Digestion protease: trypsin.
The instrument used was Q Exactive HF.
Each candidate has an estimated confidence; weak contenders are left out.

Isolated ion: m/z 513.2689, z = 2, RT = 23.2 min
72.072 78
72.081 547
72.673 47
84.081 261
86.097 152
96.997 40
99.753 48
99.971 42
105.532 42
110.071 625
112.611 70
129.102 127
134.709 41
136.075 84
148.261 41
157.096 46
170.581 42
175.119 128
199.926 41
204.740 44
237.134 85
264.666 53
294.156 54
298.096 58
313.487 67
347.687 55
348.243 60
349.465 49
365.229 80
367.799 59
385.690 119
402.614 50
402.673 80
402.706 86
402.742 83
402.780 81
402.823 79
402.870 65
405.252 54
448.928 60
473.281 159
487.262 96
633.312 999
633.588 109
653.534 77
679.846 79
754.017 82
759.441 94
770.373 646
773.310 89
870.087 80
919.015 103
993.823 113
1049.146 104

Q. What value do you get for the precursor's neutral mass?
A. Neutral mass = 2 × (m/z − 1.00728) = 1024.523 Da.

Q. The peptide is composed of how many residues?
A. Length: 9 residues.

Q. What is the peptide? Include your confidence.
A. VGVHC[+57.0215]QLGR (prob. 0.99)

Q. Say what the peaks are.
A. 175.12: y1, 473.28: y4, 633.31: y5, 770.37: y6, 385.69: y6++, 157.10: b2, 129.10: a2, 237.13: VH internal, 294.16: GVH internal, 298.10: HC[+57.0215] internal, 72.08: Imm-V, 86.10: Imm-L/I, 110.07: Imm-H